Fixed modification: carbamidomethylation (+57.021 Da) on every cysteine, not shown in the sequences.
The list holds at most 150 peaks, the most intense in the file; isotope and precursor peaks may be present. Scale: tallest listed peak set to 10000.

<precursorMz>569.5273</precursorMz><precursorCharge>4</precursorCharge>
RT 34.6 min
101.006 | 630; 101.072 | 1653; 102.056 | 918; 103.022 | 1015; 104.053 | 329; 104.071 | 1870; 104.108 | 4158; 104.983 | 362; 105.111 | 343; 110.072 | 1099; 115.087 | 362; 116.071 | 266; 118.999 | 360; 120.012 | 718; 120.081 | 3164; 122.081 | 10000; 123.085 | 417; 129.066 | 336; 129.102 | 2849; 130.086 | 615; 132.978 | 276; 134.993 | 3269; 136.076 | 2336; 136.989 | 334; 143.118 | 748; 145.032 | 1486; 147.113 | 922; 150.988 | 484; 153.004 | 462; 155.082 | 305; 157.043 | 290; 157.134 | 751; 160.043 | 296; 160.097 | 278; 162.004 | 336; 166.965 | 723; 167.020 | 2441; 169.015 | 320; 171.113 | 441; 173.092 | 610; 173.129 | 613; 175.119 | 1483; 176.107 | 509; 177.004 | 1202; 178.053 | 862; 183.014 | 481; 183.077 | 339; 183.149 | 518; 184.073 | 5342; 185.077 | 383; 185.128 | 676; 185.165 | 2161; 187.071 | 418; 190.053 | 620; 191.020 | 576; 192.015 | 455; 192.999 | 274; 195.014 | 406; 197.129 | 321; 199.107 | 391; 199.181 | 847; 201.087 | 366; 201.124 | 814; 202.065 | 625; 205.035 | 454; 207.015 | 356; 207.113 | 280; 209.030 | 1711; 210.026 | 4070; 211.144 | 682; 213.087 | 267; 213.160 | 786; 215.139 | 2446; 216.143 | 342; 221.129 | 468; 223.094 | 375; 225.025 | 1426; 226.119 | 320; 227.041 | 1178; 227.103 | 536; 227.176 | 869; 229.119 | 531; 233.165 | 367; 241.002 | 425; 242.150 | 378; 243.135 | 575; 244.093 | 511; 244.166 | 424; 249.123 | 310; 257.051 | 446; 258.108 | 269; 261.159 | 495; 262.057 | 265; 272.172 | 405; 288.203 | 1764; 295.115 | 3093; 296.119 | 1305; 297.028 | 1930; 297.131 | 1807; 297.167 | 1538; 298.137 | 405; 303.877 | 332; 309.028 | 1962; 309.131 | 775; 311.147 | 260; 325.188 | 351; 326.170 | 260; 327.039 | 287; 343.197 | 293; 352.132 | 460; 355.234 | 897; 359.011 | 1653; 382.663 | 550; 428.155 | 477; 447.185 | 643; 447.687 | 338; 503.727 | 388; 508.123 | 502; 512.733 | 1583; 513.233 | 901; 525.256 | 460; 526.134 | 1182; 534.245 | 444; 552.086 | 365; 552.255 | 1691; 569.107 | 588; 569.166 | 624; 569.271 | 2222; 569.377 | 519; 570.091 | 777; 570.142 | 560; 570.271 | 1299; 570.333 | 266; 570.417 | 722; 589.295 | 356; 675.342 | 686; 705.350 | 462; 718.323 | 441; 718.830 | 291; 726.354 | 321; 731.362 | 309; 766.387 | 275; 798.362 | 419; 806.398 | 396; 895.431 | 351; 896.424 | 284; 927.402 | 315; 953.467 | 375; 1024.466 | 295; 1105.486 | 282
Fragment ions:
ion	m/z
y1	175.12
y2	288.20
y5	589.30
y6	726.35
y9	1105.49
y12++	718.32
b2	213.16
a2	185.17
Q immonium	101.07
E immonium	102.06
H immonium	110.07
Y immonium	136.08
y12++ isotope	718.83
Matches:
1. LVEAADQLSDKYTDHADDLR, fairly high, 90%
Formula: C96H151N27O37
Calculated monoisotopic mass: 2274.0764 Da
Mass error: +1.6 ppm
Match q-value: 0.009
Measured neutral mass: 2274.080 Da

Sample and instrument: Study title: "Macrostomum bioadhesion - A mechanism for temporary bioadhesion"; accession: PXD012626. Material from Macrostomum lignano was analysed. Recorded for this sample: strain: DV1. The enzyme used for digestion was trypsin. Precursors were fragmented using HCD; instrument: Q Exactive.